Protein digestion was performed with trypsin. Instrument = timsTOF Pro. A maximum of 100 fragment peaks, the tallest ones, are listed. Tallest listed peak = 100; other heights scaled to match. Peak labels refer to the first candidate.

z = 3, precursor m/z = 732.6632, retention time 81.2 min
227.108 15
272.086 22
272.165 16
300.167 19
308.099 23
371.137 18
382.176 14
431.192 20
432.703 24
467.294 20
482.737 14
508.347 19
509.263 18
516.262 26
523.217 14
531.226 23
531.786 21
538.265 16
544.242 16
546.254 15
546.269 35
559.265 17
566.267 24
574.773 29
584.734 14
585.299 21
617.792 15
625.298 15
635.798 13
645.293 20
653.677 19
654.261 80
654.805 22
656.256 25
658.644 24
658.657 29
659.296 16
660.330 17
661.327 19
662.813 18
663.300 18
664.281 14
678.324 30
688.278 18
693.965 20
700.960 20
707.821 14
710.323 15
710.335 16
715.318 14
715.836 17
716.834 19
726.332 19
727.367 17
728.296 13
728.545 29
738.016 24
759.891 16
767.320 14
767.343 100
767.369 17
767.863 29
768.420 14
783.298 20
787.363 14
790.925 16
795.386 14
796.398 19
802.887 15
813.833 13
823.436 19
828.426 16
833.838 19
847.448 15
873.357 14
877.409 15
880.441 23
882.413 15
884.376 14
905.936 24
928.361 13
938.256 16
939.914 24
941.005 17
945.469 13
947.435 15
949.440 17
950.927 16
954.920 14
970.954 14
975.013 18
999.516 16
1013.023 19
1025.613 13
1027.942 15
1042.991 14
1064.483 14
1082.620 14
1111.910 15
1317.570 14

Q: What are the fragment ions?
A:
  300.167 b2
  431.192 int. FGPE
  523.217 y4
  546.269 y9++
  566.267 y10-NH3++
  574.773 y10++
  625.298 y11++
  645.293 y12-NH3++
  654.261 y5
  664.281 b5
  767.343 y6
  880.441 y7
  939.914 y17-H2O++

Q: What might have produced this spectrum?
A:
1. IWC[Carbamidomethyl]FGPEGTGPNLLMDC[Carbamidomethyl]TK	90%

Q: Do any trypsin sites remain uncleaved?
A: No.